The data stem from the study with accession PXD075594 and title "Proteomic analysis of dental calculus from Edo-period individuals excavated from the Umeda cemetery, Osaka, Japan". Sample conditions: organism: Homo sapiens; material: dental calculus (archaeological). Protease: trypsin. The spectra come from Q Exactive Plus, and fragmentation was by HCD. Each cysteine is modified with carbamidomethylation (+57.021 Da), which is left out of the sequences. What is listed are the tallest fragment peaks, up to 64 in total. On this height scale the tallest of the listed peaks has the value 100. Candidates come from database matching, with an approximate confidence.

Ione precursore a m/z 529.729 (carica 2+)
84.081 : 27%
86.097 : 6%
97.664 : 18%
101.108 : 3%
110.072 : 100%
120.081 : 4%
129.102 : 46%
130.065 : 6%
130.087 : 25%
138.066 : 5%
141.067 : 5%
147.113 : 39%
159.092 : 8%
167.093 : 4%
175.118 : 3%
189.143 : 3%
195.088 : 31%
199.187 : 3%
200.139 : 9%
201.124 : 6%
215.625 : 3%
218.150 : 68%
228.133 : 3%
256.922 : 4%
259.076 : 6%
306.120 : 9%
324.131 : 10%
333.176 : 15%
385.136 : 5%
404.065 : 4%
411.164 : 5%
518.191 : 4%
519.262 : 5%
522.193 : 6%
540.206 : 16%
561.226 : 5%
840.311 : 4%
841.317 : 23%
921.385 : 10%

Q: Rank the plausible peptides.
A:
1. HGQ[Deamidated]SEWN[Deamidated]AK (prob. 99%)

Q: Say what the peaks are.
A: 147.113 y1 | 218.150 y2 | 333.176 y3 | 519.262 y4 | 195.088 b2 | 324.131 b3 | 411.164 b4 | 540.206 b5 | 841.317 b7 | 129.102 y1-H2O | 130.087 y1-NH3 | 200.139 y2-H2O | 201.124 y2-NH3 | 306.120 b3-H2O | 522.193 b5-H2O | 167.093 a2 | 518.191 internal SEWN[Deamidated] | 84.081 immonium K-NH3 | 101.108 immonium K | 110.072 immonium H | 159.092 immonium W

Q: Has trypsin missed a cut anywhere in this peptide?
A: Zero.